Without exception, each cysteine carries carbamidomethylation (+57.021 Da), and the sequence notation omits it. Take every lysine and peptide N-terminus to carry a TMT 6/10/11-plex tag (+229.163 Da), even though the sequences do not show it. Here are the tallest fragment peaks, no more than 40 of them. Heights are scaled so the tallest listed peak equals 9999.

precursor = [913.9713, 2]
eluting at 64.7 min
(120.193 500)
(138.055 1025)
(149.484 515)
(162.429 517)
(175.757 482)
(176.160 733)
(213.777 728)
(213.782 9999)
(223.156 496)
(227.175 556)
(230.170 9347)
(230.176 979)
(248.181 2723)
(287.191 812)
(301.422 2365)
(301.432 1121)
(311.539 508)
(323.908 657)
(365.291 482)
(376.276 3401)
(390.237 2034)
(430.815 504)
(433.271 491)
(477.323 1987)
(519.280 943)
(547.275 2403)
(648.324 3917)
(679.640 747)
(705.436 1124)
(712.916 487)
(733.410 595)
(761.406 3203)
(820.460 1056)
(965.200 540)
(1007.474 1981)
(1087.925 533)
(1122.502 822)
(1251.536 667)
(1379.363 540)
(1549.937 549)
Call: GMETIMDDEVTK
P(correct): 99%
Lower-ranked matches: n/a
Modified residues: only the fixed ones; Calculated mass: 1825.9207 Da; Matched intensity: 54%; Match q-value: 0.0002; From protein: Glycerol-3-phosphate acyltransferase 4 (Gpat4, Q8K2C8); Species: Mus musculus; Observed mass: 1825.928 Da; Stretches of unproven order: M2-E3, M6-D7
Interpreted peaks:
| m/z | ion |
|---|---|
| 230.170 | tag ion |
| 287.191 | b1 |
| 376.276 | y1 |
| 390.237 | a2 |
| 477.323 | y2 |
| 519.280 | a3 |
| 547.275 | b3 |
| 648.324 | b4 |
| 705.436 | y4 |
| 733.410 | a5 |
| 761.406 | b5 |
| 820.460 | y5 |
| 1007.474 | b7 |
| 1122.502 | b8 |
| 1251.536 | b9 |

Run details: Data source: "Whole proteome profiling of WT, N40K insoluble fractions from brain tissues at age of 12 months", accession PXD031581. The sample was sourced from Mus musculus. Sample conditions: run type: fraction series; material: hippocampus; time: 12 months of age; extract: RIPA-insoluble fraction (8 M urea, 2% SDS); tmt mix: wild type and N40K transgenic; fraction: 30. Proteolysis: trypsin. Instrument and fragmentation method: Q Exactive HF, HCD.